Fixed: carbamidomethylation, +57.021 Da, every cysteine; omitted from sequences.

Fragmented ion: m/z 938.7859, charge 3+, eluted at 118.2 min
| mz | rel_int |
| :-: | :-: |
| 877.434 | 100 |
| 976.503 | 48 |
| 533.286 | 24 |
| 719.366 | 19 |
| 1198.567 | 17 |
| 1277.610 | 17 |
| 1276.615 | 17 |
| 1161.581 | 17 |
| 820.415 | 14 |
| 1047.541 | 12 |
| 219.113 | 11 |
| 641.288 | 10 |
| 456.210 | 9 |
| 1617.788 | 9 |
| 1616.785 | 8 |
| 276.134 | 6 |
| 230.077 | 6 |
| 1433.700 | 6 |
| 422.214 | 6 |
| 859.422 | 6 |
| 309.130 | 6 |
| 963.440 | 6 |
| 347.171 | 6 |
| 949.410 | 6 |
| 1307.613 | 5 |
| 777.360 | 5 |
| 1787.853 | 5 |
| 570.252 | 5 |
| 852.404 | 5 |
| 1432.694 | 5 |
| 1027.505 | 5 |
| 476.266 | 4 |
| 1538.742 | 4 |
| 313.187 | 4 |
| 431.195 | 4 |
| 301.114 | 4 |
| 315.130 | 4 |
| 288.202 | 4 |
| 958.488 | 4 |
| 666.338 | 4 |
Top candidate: AFQGEMIIHGNPSGVDNAVGTWGGMLR
Chance of being right: 99%
Elemental formula: C122H188N36O37S2
Theoretical neutral mass: 2813.3378 Da
Explained intensity: 91%
Backbone bonds with an ion: 16 of 26
Organism: Dicentrarchus labrax
Measured neutral mass: 2813.336 Da
Peak assignments:
b2	219.11
internal-DN	230.08
internal-FQ	276.13
y2	288.20
internal-DNA	301.11
internal-HGN	309.13
internal-QGE	315.13
b3	347.17
internal-IHGN	422.21
internal-GEMI	431.20
internal-PSGVD	456.21
y4	476.27
y5	533.29
internal-PSGVDN	570.25
y6	719.37
b7	777.36
y7	820.42
y8-H2O	859.42
y8	877.43
y9-H2O	958.49
y9	976.50
b9	1027.51
y10	1047.54
y11	1161.58
b11	1198.57
y12	1276.62
b12-H2O	1277.61
y14	1432.69
y14 isotope	1433.70
b15	1538.74
y16	1616.79
y16 isotope	1617.79
y18	1787.85

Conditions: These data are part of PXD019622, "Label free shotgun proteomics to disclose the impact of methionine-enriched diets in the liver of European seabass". The sample was sourced from Dicentrarchus labrax. Digestion of the proteins employed trypsin. Measurements were performed with Q Exactive as the instrument.